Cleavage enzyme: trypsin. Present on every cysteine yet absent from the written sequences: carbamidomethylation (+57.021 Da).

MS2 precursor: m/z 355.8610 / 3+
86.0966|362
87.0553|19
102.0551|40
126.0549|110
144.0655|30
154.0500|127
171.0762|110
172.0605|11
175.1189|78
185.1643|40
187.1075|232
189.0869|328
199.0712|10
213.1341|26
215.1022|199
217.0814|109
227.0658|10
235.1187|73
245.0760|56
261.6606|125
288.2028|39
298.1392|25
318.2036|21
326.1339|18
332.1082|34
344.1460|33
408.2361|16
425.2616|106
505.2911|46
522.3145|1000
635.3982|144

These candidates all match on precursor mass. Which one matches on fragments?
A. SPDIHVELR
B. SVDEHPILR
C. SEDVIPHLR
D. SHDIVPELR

The answer is C, SEDVIPHLR.

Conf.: near certain
What each peak is:
imm L/I: 86.0966
imm E: 102.0551
y1: 175.1189
int(DV-28): 187.1075
a2: 189.0869
b2-18: 199.0712
y3^2: 213.1341
int(DV): 215.1022
b2: 217.0814
int(ED-18): 227.0658
int(PH): 235.1187
int(ED): 245.0760
y4^2: 261.6606
y2: 288.2028
y5^2: 318.2036
int(EDV-18): 326.1339
b3: 332.1082
int(EDV): 344.1460
y3-17: 408.2361
y3: 425.2616
y4-17: 505.2911
y4: 522.3145
y5: 635.3982